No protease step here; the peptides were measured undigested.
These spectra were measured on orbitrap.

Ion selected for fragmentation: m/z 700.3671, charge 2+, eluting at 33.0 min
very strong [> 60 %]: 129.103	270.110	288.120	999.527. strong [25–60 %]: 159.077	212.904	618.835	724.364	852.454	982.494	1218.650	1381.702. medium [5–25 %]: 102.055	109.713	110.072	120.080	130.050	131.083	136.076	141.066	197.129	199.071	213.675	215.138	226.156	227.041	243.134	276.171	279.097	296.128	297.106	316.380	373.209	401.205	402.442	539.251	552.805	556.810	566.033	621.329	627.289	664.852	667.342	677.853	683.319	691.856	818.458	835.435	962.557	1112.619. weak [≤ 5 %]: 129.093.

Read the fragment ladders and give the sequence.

Since the precursor at m/z 700.3671 has charge 2+, its neutral mass is 1398.720 Da.

The y series goes from the C-terminus, and its starting value is water plus a proton (19.018):
y2 296.128: +277.110 = a gap, perhaps N + Y
y4 539.251: +243.123 = a gap, perhaps D + K, or R + S
y5 667.342: +128.091 = K
y6 724.364: +57.022 = G
y7 852.454: +128.090 = K
y8 999.527: +147.073 = F
y9 1112.619: +113.092 = L/I
The whole peptide (MH+) lies 287.11 above the last y ion, matching a gap, perhaps T + W

b ions read from the N-terminal end; the starting point is a proton (1.007):
b2 159.077: +158.070 = a gap, perhaps A + S, or G + T
b3 288.120: +129.043 = E
b4 401.205: +113.085 = L/I
b(n) 1218.650: +817.445 = a gap (residues unknown)
From the final b ion to the full peptide (MH+, water subtracted): 163.07 = Y

Across the two ladders, b 1218.650 to the complement of y 296.128: 114.04 = N

The steps fix [158.070 Da]ELFKGK[243.123 Da]NY, where a mass stands for residues that they leave open. Leu and Ile weigh the same, so both are written L.

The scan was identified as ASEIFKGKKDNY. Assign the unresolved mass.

AS weighs 158.069, for the gap of 158.070.
KD weighs 243.122, for the gap of 243.123.
Its calculated mass is 1398.714 Da, and the precursor gives 1398.720.

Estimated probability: 0.99
Explained peaks:
ion	m/z
immonium E	102.055
immonium F	120.080
a(2)	131.083
immonium Y	136.076
b(2)-H2O	141.066
b(2)	159.077
int. EI-CO	215.138
int. EI	243.134
b(3)-H2O	270.110
int. FK	276.171
y(2)-NH3	279.097
b(3)	288.120
y(2)	296.128
a(4)	373.209
b(4)	401.205
y(4)	539.251
b(10)(2+)	552.805
y(9)(2+)	556.810
y(10)(2+)	621.329
y(11)(2+)	664.852
y(5)	667.342
precursor-NH3(2+)	691.856
y(6)	724.364
y(7)-NH3	835.435
y(7)	852.454
y(8)-NH3	982.494
y(8)	999.527
y(9)	1112.619
b(11)	1218.650